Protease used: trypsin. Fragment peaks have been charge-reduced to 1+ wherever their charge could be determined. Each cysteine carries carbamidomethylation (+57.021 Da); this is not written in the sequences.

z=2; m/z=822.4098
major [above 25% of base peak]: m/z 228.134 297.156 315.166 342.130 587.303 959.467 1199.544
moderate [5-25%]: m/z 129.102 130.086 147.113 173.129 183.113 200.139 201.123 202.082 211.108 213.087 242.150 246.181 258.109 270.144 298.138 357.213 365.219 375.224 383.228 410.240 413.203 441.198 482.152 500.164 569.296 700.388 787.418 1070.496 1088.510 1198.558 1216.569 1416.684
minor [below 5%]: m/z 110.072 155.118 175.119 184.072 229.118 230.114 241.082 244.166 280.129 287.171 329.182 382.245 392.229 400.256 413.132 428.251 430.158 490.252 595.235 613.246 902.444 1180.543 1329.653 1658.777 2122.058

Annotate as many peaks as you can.
y1 +K at 147.113, y2 +V at 246.181, y3 +E at 375.224, y4 +D at 490.252, y5 +P at 587.303, y6 +L at 700.388, y7 +S at 787.418, y8 +D at 902.444, y9 +G at 959.467, y10 +E at 1088.510, y11 +Q at 1216.569, y12 +I at 1329.653, y13 +S at 1416.684, b2 +IN at 228.134, b3 +S at 315.166, b4 +I at 428.251, y1-H2O at 129.102, y1-NH3 at 130.086, y3-H2O at 357.213, y5-H2O at 569.296, y10-H2O at 1070.496, y11-H2O at 1198.558, y11-NH3 at 1199.544, b2-NH3 at 211.108, b3-H2O at 297.156, b3-NH3 at 298.138, b4-H2O at 410.240, a2 at 200.139, a3 at 287.171, a4 at 400.256, internal SI-CO at 173.129, internal SI-H2O at 183.113, internal NS-H2O at 184.072, internal SI at 201.123, internal NS at 202.082, internal PD at 213.087, internal EV at 229.118, internal QE-CO at 230.114, internal IQ at 242.150, internal QE at 258.109, internal SIQ at 329.182, internal PDE at 342.130, internal DSLP at 413.203, internal QEGD at 430.158, internal PDEV at 441.198

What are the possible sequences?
{"INSIQEGDSLPDEVK": 0.99}